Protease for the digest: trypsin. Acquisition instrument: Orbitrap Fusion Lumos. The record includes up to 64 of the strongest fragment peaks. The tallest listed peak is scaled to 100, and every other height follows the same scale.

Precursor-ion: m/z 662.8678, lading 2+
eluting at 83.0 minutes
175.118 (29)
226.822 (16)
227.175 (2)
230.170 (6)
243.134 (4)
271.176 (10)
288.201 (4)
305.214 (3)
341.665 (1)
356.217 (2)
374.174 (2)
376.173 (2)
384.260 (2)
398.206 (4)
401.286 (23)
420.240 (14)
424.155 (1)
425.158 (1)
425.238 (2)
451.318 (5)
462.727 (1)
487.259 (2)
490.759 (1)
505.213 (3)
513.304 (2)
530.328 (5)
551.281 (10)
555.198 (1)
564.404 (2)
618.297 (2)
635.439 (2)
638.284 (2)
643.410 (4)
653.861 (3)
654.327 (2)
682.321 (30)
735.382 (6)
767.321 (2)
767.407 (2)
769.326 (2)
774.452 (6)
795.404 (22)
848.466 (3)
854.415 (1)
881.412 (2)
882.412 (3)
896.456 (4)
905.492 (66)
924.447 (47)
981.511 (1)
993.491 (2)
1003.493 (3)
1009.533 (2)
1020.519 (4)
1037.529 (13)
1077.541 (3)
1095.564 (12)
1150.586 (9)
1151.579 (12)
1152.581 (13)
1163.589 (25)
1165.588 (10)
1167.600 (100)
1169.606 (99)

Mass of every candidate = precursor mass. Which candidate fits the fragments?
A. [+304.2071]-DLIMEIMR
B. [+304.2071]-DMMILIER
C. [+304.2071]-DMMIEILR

It's C: [+304.2071]-DMMIEILR. Count of matched b and y ions: 3 for A, 9 for B and 13 for C.

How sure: near certain
Fragment annotation:
175.118	y1
227.175	int. IL
243.134	int. IE
271.176	y2-NH3
288.201	y2
305.214	tag ion
356.217	int. IEI
374.174	int. MIE
376.173	int. MMI
384.260	y3-NH3
401.286	y3
420.240	b1
487.259	int. MIEI
505.213	int. MMIE
513.304	y4-NH3
530.328	y4
551.281	b2
643.410	y5
653.861	prec-H2O(2+)
654.327	a3
682.321	b3
767.407	a4
774.452	y6
795.404	b4
896.456	a5
905.492	y7
924.447	b5
1009.533	a6
1037.529	b6